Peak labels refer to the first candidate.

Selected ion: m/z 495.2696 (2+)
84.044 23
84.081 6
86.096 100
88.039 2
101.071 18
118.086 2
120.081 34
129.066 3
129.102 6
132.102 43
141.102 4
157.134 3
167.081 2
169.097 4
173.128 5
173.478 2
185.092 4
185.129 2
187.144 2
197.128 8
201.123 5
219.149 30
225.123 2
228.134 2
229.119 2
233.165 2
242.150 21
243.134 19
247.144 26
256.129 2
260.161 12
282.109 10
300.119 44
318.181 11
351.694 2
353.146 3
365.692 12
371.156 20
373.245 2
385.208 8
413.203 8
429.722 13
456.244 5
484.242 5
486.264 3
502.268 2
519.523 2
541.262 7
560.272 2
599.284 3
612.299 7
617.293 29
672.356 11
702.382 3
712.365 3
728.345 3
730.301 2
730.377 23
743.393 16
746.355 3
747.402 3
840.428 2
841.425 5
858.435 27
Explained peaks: 132.102 (y1) | 260.161 (y2) | 373.245 (y3) | 672.356 (y6) | 743.393 (y7) | 247.144 (b2) | 318.181 (b3) | 502.268 (b5) | 617.293 (b6) | 730.377 (b7) | 858.435 (b8) | 242.150 (y2-H2O) | 243.134 (y2-NH3) | 599.284 (b6-H2O) | 712.365 (b7-H2O) | 840.428 (b8-H2O) | 219.149 (a2) | 702.382 (a7) | 486.264 (precursor-H2O^2) | 141.102 (internal AP-CO) | 167.081 (internal PS-H2O) | 169.097 (internal AP) | 185.092 (internal PS) | 201.123 (internal DI-CO) | 229.119 (internal DI) | 256.129 (internal APS) | 282.109 (internal PSD-H2O) | 300.119 (internal PSD) | 371.156 (internal APSD) | 413.203 (internal PSDI) | 541.262 (internal PSDIQ) | 84.044 (imm Q-NH3) | 86.096 (imm L/I) | 88.039 (imm D) | 101.071 (imm Q) | 120.081 (imm F)
Best candidate: FVAPSDIQL
Chance of being right: 0.99
Modified residues: none
Share of listed intensity explained: 83%
Bonds covered: 6 of 8
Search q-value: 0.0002
Protein's organism: Homo sapiens
Observed mass: 988.525 Da

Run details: Sample organism: Homo sapiens. Sample conditions: run type: fraction series; strain: SK-N-MC expressing HLA-A*02:01; material: cells; health: Ewing sarcoma; treatment: interferon gamma; dose: 100 IU/mL; time: 24 h; extract: HLA class I peptides (bb7.2 immunoprecipitation); fraction: 3. Undigested sample; no protease applied. Which instrument and fragmentation? Orbitrap Fusion and HCD.